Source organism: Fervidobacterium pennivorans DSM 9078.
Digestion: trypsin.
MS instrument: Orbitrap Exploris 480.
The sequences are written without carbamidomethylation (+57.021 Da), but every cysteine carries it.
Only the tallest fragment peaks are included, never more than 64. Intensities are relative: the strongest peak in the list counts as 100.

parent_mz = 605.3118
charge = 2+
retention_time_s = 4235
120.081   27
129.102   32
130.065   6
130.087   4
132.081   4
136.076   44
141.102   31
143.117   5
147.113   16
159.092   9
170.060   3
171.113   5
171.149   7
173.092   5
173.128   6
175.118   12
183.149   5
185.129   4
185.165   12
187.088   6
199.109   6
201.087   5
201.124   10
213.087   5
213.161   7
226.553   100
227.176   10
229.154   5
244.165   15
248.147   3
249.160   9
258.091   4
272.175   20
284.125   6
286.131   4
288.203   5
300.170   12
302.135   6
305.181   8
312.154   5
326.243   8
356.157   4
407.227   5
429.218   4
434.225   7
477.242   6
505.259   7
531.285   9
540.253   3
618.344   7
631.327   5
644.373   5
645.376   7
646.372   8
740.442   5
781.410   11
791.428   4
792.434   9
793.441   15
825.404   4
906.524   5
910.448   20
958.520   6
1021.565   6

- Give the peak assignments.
  129.10 [y1-H2O] | 130.09 [y1-NH3] | 136.08 [Y immonium] | 147.11 [y1] | 159.09 [W immonium] | 272.18 [a2] | 300.17 [b2] | 305.18 [y3] | 434.23 [y4] | 505.26 [y5] | 540.25 [y9-NH3++] | 618.34 [y6] | 781.41 [y7] | 910.45 [y8]

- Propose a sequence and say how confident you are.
  LWEYLAEASK
Reliability: 99%
Not ruled out: none

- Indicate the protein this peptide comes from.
  Signal peptidase I (Ferpe_0928, H9UBZ6), residues 164 to 173.

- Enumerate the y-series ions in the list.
  y1, y3, y4, y5, y6, y7 and y8.

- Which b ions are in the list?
  b2.